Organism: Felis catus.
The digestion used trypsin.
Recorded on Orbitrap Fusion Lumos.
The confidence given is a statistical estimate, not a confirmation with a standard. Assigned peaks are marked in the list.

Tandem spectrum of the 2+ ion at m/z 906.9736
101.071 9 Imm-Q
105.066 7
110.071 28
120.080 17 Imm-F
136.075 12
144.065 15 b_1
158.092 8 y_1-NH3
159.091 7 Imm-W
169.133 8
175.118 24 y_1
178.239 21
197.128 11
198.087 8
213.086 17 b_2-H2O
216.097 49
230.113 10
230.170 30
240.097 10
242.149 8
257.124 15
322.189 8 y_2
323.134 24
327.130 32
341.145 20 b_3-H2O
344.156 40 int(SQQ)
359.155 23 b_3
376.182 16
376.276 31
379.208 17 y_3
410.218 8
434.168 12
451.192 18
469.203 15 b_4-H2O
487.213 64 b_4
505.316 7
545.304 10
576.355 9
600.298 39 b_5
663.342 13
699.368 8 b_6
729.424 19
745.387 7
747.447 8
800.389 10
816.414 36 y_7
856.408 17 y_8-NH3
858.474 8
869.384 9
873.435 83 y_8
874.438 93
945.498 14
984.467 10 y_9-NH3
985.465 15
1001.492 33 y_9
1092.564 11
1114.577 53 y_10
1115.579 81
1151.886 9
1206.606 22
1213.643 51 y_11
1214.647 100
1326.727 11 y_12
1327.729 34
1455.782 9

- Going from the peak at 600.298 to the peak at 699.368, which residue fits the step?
  Spacing 99.070 -> valine (V), residue mass 99.068.

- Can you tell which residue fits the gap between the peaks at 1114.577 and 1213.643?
  The step is 99.066; valine (V) has residue mass 99.068 and matches it.

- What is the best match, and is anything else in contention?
  [+42.0106]-TSQQIVLQGPGPWGFR (0.99)

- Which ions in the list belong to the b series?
  b1, b3, b4, b5 and b6.

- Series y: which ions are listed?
  y1, y2, y3, y7, y8, y9, y10, y11 and y12.